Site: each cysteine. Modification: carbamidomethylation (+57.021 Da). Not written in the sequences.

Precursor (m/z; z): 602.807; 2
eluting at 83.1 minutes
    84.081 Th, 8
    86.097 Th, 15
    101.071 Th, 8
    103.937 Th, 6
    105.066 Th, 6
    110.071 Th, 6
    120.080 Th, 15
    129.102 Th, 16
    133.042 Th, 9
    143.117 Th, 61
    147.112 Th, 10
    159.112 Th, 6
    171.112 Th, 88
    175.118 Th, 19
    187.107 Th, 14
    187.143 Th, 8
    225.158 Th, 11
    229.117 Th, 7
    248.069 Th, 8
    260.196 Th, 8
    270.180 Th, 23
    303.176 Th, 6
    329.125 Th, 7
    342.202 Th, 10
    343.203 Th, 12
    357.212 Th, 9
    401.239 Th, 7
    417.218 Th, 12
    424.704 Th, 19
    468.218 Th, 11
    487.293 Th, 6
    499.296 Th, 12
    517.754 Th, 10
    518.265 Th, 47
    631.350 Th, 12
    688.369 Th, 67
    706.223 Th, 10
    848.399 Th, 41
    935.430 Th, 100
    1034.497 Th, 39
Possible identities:
1. AVVSCGITNQR [99%]
PTMs: only the fixed ones; Chemical formula: C48H85N17O17S; Calculated mass: 1203.6030 Da; Share of listed intensity explained: 79%; Bonds covered: 9 of 10; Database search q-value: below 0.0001; Observed mass: 1203.599 Da
Identified fragments:
    84.081 Th, 8 (?)
    86.097 Th, 15 (imm. L/I)
    101.071 Th, 8 (imm. Q)
    103.937 Th, 6 (?)
    105.066 Th, 6 (?)
    110.071 Th, 6 (?)
    120.080 Th, 15 (?)
    129.102 Th, 16 (?)
    133.042 Th, 9 (imm. C(cam))
    143.117 Th, 61 (a2)
    147.112 Th, 10 (?)
    159.112 Th, 6 (int(VS-CO))
    171.112 Th, 88 (b2)
    175.118 Th, 19 (y1)
    187.107 Th, 14 (int(VS))
    187.143 Th, 8 (?)
    225.158 Th, 11 (?)
    229.117 Th, 7 (?)
    248.069 Th, 8 (int(SC))
    260.196 Th, 8 (?)
    270.180 Th, 23 (b3)
    303.176 Th, 6 (y2)
    329.125 Th, 7 (?)
    342.202 Th, 10 (?)
    343.203 Th, 12 (?)
    357.212 Th, 9 (b4)
    401.239 Th, 7 (?)
    417.218 Th, 12 (y3)
    424.704 Th, 19 (y7++)
    468.218 Th, 11 (y8++)
    487.293 Th, 6 (?)
    499.296 Th, 12 (?)
    517.754 Th, 10 (y9++)
    518.265 Th, 47 (y4)
    631.350 Th, 12 (y5)
    688.369 Th, 67 (y6)
    706.223 Th, 10 (?)
    848.399 Th, 41 (y7)
    935.430 Th, 100 (y8)
    1034.497 Th, 39 (y9)

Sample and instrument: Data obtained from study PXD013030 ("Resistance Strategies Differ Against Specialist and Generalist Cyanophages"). Conditions of this sample: organism: Synechococcus; treatment: cyanophage infection. Digestion enzyme: trypsin. Instrument: Q Exactive; fragmentation: HCD.